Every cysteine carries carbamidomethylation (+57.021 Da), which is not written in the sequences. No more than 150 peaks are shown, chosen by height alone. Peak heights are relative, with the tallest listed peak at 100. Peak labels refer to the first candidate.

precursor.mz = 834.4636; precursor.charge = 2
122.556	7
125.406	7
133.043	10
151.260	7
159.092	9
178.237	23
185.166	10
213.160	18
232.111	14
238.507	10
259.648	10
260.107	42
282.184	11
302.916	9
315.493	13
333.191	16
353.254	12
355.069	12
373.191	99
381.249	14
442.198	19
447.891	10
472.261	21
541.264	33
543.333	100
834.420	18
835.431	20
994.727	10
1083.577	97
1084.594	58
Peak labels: 333.191: y2 +WK; 543.333: y4 +PI; 1083.577: y9; 213.160: b2 +IV; 373.191: b3 +C; 472.261: b4 +V; 185.166: a2; 232.111: VC-CO internal; 260.107: VC internal; 541.264: PSQEV internal; 133.043: imm(C(cam)); 159.092: imm(W)
Ranking:
  IVCVIPSQEVPIWK (highly likely, 90%)
Molecular formula: C78H126N18O20S; Calculated monoisotopic mass: 1666.9116 Da; Intensity explained: 63%; Bond coverage: 6 of 13; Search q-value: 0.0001

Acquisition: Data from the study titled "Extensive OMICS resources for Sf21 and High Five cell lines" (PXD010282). Species in the dataset: Spodoptera frugiperda and Trichoplusia ni. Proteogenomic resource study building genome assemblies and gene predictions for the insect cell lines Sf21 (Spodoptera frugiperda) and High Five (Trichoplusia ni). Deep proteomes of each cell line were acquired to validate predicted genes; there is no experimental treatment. Recorded for this sample: strain: High Five; material: cells; extract: tryptic peptides, high pH reversed-phase prefractionated; method: MaxQuant Andromeda peak list, HCD FTMS. enzyme=trypsin. Peaks come from MaxQuant's processed lists, in which most multiply charged fragments are given as 1+.